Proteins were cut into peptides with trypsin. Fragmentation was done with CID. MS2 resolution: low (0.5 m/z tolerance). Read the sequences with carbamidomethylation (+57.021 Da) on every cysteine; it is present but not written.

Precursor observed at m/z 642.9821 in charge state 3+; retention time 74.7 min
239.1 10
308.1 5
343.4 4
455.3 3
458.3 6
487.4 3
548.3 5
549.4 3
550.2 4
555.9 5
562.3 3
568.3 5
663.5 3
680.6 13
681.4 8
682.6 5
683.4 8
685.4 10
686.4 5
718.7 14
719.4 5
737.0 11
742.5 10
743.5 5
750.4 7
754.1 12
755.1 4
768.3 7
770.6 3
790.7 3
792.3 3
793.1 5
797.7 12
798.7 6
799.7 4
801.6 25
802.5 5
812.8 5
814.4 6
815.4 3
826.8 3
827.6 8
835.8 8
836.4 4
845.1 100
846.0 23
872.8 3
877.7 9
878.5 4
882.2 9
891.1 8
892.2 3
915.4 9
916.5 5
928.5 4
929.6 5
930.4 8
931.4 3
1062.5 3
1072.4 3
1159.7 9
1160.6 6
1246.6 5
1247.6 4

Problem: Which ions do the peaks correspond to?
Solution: 548.3 -> y(4); 685.4 -> y(5); 814.4 -> y(6); 915.4 -> y(7); 458.3 -> y(7)++; 1062.5 -> y(8); 1159.7 -> y(9); 1246.6 -> y(10); 680.6 -> y(11)++; 737.0 -> y(12)++; 801.6 -> y(13)++; 845.1 -> y(14)++; 239.1 -> b(2); 455.3 -> b(4); 568.3 -> b(5); 768.3 -> b(7); 770.6 -> b(13)++; 891.1 -> b(15)++; 308.1 -> b(3)-H2O; 550.2 -> b(5)-H2O; 750.4 -> b(7)-H2O; 882.2 -> b(15)-H2O++; 686.4 -> y(5) iso1; 815.4 -> y(6) iso1; 916.5 -> y(7) iso1; 1160.6 -> y(9) iso1; 1247.6 -> y(10) iso1

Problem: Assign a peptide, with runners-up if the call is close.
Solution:
  THSEIISPFTEHCLQK - firm